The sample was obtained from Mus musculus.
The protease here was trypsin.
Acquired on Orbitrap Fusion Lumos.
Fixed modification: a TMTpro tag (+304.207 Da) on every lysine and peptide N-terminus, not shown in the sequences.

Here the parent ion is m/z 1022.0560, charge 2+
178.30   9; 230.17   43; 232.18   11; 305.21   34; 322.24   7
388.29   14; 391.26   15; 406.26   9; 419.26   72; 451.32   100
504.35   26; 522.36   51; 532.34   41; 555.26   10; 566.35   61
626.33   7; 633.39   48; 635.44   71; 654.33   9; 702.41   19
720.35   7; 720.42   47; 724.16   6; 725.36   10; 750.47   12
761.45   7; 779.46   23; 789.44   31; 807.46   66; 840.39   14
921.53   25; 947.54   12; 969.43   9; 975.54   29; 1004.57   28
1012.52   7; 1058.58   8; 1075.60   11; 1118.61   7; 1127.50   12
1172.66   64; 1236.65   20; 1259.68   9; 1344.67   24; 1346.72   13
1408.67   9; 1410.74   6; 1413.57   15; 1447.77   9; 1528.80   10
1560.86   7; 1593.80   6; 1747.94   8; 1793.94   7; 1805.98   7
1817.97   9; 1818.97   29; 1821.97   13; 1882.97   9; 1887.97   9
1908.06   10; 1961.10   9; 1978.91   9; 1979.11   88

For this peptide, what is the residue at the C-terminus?
Residue: lysine (K).

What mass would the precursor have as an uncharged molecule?
2042.097 Da, where the mass equals 2 times (m/z − 1.00728).

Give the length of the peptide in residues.
Length: 14 residues.

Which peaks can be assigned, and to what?
451.32 is y1+ | 522.36 is y2+ | 635.44 is y3+ | 750.47 is y4+ | 921.53 is y6+ | 1236.65 is y9+ | 419.26 is b1+ | 532.34 is b2+ | 633.39 is b3+ | 720.42 is b4+ | 807.46 is b5+ | 975.54 is b7+ | 1408.67 is b11+ | 1004.57 is y7-CH4SO+ | 1075.60 is y8-CH4SO+ | 1172.66 is y9-CH4SO+ | 1346.72 is y11-CH4SO+ | 1447.77 is y12-CH4SO+ | 1560.86 is y13-CH4SO+ | 702.41 is b4-H2O+ | 789.44 is b5-H2O+ | 1058.58 is b8-CH4SO+ | 1344.67 is b11-CH4SO+ | 1528.80 is b13-CH4SO+ | 391.26 is a1+ | 504.35 is a2+ | 779.46 is a5+ | 947.54 is a7+ | 305.21 is intact tag

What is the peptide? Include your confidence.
{"NLTSSPAM(+15.99)NGDLAK": "high"}

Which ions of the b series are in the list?
b1, b2, b3, b4, b5, b7 and b11.